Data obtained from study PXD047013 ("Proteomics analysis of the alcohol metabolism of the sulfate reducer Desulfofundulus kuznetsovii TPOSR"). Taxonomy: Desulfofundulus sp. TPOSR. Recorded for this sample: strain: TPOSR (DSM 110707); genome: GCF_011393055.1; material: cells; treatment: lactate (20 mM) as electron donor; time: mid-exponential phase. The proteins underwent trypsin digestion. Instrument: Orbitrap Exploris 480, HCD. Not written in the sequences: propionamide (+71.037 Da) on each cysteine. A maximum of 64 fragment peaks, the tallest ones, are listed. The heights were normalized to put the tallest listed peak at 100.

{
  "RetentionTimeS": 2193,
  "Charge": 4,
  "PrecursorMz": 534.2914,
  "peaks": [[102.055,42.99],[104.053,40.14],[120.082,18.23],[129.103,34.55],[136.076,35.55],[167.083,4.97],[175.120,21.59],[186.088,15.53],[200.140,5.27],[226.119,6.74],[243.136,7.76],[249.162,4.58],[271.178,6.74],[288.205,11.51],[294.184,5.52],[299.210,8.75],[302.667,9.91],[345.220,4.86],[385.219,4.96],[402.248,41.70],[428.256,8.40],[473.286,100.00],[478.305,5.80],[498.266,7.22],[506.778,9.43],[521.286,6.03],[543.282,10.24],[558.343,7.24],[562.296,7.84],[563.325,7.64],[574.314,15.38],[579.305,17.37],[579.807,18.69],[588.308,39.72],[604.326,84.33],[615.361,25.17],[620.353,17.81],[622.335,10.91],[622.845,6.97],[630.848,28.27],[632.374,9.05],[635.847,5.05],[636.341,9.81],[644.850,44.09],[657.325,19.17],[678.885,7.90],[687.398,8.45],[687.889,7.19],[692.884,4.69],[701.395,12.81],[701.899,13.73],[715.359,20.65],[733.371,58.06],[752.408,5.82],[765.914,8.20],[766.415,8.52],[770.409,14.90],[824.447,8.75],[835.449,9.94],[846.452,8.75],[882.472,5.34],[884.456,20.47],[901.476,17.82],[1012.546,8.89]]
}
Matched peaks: Imm-E (102.055) | Imm-M (104.053) | Imm-Y (136.076) | y1 (175.120) | internal AN (186.088) | b2 (200.140) | internal LE (243.136) | y2-NH3 (271.178) | y2 (288.205) | b3 (299.210) | y5 2+ (302.667) | y3-NH3 (385.219) | y3 (402.248) | b4 (428.256) | y4 (473.286) | b10-NH3 2+ (498.266) | b10 2+ (506.778) | b5 (543.282) | b11-H2O 2+ (579.305) | b11-H2O 2+ M+1 (579.807) | b11 2+ (588.308) | y5 (604.326) | b12-H2O 2+ (635.847) | b12-NH3 2+ (636.341) | b12 2+ (644.850) | b7 (657.325) | b13-NH3 2+ (692.884) | b13 2+ (701.395) | b13 2+ M+1 (701.899) | y6-H2O (715.359) | y6 (733.371) | b14 2+ (765.914) | b14 2+ M+1 (766.415) | b8 (770.409) | y7 (846.452) | b9 (884.456) | b10 (1012.546)
Candidate: KAVEDGGLNKYLLEMANIR, near certain, 99%
Mods: none
Calculated mass: 2133.1252 Da
Cleavages seen: 16 of 18
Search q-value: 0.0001
Stretches of unproven order: K1-A2
Probably mixed in: HGGIVGVFGYGGGVIGR, charge 3, m/z 534.63; its peaks: b6 (521.286) | y6 (558.343) | y7 (615.361) | b7 (620.353) | b9 (824.447) | y9 (835.449)